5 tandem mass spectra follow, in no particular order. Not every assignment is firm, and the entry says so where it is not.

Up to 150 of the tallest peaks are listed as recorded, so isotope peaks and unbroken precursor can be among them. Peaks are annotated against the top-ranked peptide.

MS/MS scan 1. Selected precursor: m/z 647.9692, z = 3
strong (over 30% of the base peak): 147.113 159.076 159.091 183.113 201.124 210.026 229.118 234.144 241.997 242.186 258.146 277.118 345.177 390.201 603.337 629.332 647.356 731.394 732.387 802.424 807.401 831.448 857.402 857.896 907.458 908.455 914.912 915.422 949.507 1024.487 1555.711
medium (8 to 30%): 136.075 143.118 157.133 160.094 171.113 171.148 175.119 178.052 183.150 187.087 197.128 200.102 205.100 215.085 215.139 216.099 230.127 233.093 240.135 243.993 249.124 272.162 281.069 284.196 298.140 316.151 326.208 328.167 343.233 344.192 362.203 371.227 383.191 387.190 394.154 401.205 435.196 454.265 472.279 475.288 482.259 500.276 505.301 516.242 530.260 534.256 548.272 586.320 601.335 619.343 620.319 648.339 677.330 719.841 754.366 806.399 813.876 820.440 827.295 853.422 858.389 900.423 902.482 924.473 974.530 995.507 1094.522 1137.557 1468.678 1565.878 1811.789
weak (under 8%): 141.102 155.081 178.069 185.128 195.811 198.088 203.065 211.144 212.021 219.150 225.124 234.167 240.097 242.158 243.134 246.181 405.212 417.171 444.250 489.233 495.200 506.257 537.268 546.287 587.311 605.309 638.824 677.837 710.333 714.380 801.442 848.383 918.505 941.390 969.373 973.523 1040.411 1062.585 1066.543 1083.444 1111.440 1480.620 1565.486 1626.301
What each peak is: y1+ (147.113), y2+ (234.144), y3+ (362.203), y4+ (475.288), y5+ (603.337), y6+ (732.387), y7+ (831.448), y8+ (902.482), y9+ (973.523), y13++ (677.330), y14+ (1468.678), y15+ (1555.711), y16++ (813.876), y17++ (857.402), y18++ (914.912), b2+ (229.118), b3+ (316.151), b4+ (387.190), b8+ (827.295), b10+ (969.373), b11+ (1040.411), b12+ (1111.440), y3-H2O+ (344.192), y3-NH3+ (345.177), y5-NH3+ (586.320), y6-H2O+ (714.380), y17-H2O++ (848.383), y18-NH3+ (1811.789), b3-H2O+ (298.140), a2+ (201.124), y13++ 13C (677.837), y17++ 13C (857.896), y9+ 13C (974.530)
Top hit: IDSASDTDAAAAVEQLQSK, carrying a sodium ion in place of a proton (+21.982 Da) at an undetermined site
Reliability: 90%
Other possibilities: nothing close

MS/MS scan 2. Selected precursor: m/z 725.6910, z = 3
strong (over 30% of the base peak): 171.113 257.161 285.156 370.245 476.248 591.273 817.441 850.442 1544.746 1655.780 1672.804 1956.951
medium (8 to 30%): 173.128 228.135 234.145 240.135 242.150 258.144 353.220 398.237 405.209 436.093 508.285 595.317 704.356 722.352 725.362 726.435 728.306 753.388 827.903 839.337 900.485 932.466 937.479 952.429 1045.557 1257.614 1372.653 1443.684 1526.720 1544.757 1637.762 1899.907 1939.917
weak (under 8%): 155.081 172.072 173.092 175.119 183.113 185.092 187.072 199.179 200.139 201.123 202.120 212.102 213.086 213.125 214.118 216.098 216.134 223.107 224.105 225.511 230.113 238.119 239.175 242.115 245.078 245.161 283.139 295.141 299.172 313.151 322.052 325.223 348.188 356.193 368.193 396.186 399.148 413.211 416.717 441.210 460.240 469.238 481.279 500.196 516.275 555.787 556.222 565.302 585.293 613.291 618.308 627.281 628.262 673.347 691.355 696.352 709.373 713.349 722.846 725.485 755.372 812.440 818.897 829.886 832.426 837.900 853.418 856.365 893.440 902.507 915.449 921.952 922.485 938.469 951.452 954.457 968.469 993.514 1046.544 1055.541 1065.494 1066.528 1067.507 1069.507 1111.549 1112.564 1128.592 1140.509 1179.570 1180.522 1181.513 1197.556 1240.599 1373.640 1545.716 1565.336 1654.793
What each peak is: y2+ (234.145), y3+ (348.188), y4+ (405.209), y5+ (476.248), y6+ (591.273), y7+ (704.356), y8+ (817.441), y9+ (932.466), y10+ (1045.557), b2+ (171.113), b3+ (228.135), b4+ (285.156), b5+ (398.237), y2-H2O+ (216.134), y5-NH3++ (230.113), y9-NH3+ (915.449), b6-H2O+ (508.285), a3+ (200.139), a4+ (257.161), a5+ (370.245), internal GGG (172.072), internal GIQ (299.172), internal GGIQ (356.193)
Top hit: LGGGIQTAD[+57.0215]EMLDLIDAGNSK
Reliability: 25%
Other possibilities: LGGGIQTADE[+57.0215]MLDLIDAGNSK (prob. 20%); [+57.0215]-LGGGIQTADEMLDLIDAGNSK (prob. 10%); LGGGIQTADEM[+57.0215]LDLIDAGNSK (prob. 5%)
Same sequence; the site is what is uncertain.

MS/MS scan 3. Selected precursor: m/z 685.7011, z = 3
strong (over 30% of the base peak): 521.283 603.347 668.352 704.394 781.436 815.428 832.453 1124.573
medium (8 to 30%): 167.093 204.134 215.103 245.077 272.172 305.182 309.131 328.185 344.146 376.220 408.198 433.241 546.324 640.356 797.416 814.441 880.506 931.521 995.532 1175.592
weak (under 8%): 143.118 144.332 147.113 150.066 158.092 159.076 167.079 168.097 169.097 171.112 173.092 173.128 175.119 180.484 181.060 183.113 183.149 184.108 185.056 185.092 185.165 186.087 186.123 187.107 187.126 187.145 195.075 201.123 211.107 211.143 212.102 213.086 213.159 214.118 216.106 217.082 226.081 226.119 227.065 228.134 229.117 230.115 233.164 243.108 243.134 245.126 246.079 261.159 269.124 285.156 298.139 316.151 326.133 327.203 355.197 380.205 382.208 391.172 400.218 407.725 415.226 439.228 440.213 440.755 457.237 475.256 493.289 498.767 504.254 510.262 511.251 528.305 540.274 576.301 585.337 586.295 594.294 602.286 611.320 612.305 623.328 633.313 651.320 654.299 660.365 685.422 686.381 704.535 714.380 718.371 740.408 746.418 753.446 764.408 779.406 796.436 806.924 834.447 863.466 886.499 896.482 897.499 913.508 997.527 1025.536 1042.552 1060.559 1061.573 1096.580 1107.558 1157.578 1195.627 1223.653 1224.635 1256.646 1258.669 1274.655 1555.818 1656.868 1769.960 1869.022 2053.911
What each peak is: y1+ (147.113), y2+ (204.134), y3+ (305.182), y4+ (376.220), y5+ (433.241), y6+ (546.324), y7+ (603.347), y8+ (704.394), y9+ (832.453), y10+ (931.521), y11+ (1060.559), y12+ (1175.592), y13+ (1274.655), b2+ (309.131), b3+ (408.198), b4+ (521.283), b5+ (668.352), b6+ (781.436), b7+ (880.506), b7++ (440.755), b8+ (995.532), b9+ (1124.573), b10+ (1223.653), y2-H2O+ (186.123), y2-NH3+ (187.107), y5-H2O+ (415.226), y7-H2O+ (585.337), y9-H2O+ (814.441), y9-NH3+ (815.428), y9-H2O++ (407.725), y10-H2O+ (913.508), y11-H2O+ (1042.552), y12-H2O+ (1157.578), y13-H2O+ (1256.646), b3-NH3+ (391.172), b4-NH3+ (504.254), b5-NH3+ (651.320), b6-NH3+ (764.408), b12-NH3++ (718.371), a1+ (167.093), a3+ (380.205), a4+ (493.289), a5+ (640.356), a6+ (753.446), a9+ (1096.580), internal GL-CO (143.118), internal TG (159.076), internal GL (171.112), internal AT (173.092), internal VL-CO (185.165), internal EV-CO (201.123), internal EV-H2O (211.107), internal QT-H2O (212.102), internal VL (213.159), internal NV (214.118), internal VD (215.103), internal DE-CO (217.082), internal DE-H2O (227.065), internal VQ (228.134), internal EV (229.117), internal QT (230.115), internal LF-CO (233.164), internal DE (245.077), internal LF (261.159), internal VDE-H2O (326.133), internal NVL (327.203), internal IVD (328.185), internal VDE (344.146), internal QTGL (400.218), internal FIVD (475.256), a1+ 13C (168.097), y2-H2O+ 13C (187.126), internal VD 13C (216.106), internal DE 13C (246.079)
Top hit: [+57.0215]-HNVLFIVDEVQTGLGATGK
Reliability: 45%
Other possibilities: H[+57.0215]NVLFIVDEVQTGLGATGK (prob. 30%)
Same sequence; the site is what is uncertain.

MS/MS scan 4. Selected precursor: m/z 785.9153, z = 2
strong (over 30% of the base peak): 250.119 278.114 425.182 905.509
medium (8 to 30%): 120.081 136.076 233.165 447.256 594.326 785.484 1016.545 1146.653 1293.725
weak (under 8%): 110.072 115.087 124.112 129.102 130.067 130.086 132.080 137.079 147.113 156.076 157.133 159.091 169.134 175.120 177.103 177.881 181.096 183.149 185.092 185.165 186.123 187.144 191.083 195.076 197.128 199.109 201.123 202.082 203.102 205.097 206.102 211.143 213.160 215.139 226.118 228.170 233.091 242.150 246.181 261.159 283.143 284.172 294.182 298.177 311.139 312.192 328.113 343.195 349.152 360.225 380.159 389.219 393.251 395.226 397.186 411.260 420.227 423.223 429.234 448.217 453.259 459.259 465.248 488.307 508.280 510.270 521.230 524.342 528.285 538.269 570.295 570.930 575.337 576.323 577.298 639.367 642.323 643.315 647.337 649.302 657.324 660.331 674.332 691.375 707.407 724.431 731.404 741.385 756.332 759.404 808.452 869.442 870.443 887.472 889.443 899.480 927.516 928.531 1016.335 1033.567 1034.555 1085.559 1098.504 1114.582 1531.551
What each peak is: y1+ (147.113), y2+ (246.181), y3+ (360.225), y4+ (447.256), y5+ (594.326), y6+ (707.407), y7+ (808.452), y8+ (905.509), y8++ (453.259), y9+ (1033.567), y10+ (1146.653), y11+ (1293.725), b2+ (278.114), b3+ (425.182), b4+ (538.269), y1-H2O+ (129.102), y1-NH3+ (130.086), y2-H2O+ (228.170), y3-NH3+ (343.195), y5-NH3+ (577.298), y9-NH3+ (1016.545), y9-H2O++ (508.280), b5-NH3+ (649.302), a2+ (250.119), a3+ (397.186), a4+ (510.270), internal PT-H2O (181.096), internal TI-CO (187.144), internal TI-H2O (197.128), internal PT (199.109), internal SN (202.082), internal TI (215.139), internal QP (226.118), internal FI-CO (233.165), internal IQ (242.150), internal FI (261.159), internal YF-CO (283.143), internal PTI-H2O (294.182), internal YF (311.139), internal PTI (312.192), internal FSN (349.152), internal FIQ (389.219), internal FSNV (448.217), internal PTIF (459.259), internal PTIFSN (660.331), imm. F (120.081), imm. Y (136.076), imm. Y 13C (137.079)
Top hit: [+57.0215]-GYFIQPTIFSNVK
Reliability: 75%
Other possibilities: nothing close

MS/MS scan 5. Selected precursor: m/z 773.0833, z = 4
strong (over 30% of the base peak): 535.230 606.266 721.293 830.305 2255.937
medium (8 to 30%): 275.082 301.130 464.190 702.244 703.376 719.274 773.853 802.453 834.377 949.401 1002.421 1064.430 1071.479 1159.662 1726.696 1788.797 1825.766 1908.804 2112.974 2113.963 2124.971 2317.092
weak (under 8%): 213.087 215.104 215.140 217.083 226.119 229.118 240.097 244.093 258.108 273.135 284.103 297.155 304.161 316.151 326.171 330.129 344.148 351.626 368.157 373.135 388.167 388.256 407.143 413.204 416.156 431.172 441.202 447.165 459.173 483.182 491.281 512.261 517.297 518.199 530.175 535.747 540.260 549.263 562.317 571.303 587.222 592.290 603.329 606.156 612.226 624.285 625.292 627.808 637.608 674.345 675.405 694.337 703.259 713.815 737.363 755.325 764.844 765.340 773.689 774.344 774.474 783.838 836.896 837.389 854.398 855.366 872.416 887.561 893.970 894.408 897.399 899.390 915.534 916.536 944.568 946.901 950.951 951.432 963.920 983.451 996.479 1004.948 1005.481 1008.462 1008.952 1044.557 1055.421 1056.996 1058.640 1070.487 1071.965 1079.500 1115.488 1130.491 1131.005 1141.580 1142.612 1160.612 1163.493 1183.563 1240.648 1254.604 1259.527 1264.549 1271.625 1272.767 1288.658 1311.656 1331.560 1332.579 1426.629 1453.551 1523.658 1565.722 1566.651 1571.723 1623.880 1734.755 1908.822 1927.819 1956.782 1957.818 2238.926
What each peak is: y2+ (304.161), y3+ (464.190), y4+ (535.230), y5+ (606.266), y6+ (721.293), y7+ (834.377), y8+ (949.401), y9+ (1064.430), y10+ (1163.493), y11+ (1264.549), y13+ (1523.658), y20++ (1130.491), b2+ (301.130), b3+ (416.156), b5+ (587.222), b6+ (702.244), b6++ (351.626), b7+ (830.305), b9+ (1055.421), b14+ (1566.651), b14++ (783.838), b15+ (1726.696), b16+ (1825.766), b17++ (963.920), b20+ (2255.937), y3-NH3+ (447.165), y4-NH3+ (518.199), b7-NH3++ (407.143), b17-H2O+ (1908.804), b18-NH3++ (1004.948), b20-NH3+ (2238.926), a2+ (273.135), a3+ (388.167), internal VD (215.104), internal QP (226.119), internal DI (229.118), internal DQ (244.093), internal DAA (258.108), internal TVD (316.151), internal VDD (330.129), internal DDI (344.148), internal DDID (459.173), internal PQGFGH (624.285)
Top hit: YHN[+0.9840]GNDQPQGFGHIC[+57.0215]VTVDDIDAAC[+57.0215]ER
Reliability: 98%
Other possibilities: nothing close
Precursor error: +0.0 ppm
Explained intensity: 53%
Order not shown by the fragments: Y1-H2, G4-N5, P8-Q9, G10-I14, E26-R27

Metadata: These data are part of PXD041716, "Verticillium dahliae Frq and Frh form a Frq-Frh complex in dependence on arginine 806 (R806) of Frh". Taxonomy: Verticillium dahliae JR2. enzyme=trypsin. The mass spectrometer used for acquisition was Q Exactive HF. Peaks come from MaxQuant's processed lists, in which most multiply charged fragments are given as 1+.